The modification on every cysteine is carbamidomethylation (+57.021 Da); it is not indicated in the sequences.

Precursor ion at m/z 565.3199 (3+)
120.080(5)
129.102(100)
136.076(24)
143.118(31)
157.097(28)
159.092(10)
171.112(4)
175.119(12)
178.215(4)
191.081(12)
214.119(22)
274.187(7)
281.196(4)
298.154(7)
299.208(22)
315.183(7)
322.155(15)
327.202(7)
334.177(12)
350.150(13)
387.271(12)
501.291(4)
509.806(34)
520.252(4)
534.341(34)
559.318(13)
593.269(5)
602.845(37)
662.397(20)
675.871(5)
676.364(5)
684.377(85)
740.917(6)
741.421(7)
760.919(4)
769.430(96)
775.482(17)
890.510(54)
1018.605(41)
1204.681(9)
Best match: GVGIYWKDLQFLVR [0.99]
Mods: none
Molecular formula: C82H124N20O19
Mass error: +1.6 ppm
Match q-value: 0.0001
Observed mass: 1692.938 Da
Matched peaks: 120.080: imm(F) | 129.102: a(2) | 136.076: imm(Y) | 143.118: int. GI-CO | 157.097: b(2) | 159.092: imm(W) | 171.112: int. GI | 175.119: y(1) | 214.119: b(3) | 274.187: y(2) | 299.208: a(4) | 315.183: int. WK | 322.155: int. YW-CO | 327.202: b(4) | 334.177: int. GIY | 350.150: int. YW | 387.271: y(3) | 501.291: y(8)-NH3++ | 509.806: y(8)++ | 520.252: int. GIYW | 534.341: y(4) | 559.318: parent-H2O+++ | 593.269: int. YWKD | 602.845: y(9)++ | 662.397: y(5) | 684.377: y(10)++ | 740.917: y(11)++ | 741.421: y(11)++ iso1 | 760.919: y(12)-NH3++ | 769.430: y(12)++ | 775.482: y(6) | 890.510: y(7) | 1018.605: y(8) | 1204.681: y(9)

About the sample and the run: Sample details: run type: standard; material: synthetic tryptic peptide pool. Precursors were fragmented using HCD; instrument: Orbitrap Fusion ETD. These are synthetic peptides, not a digest.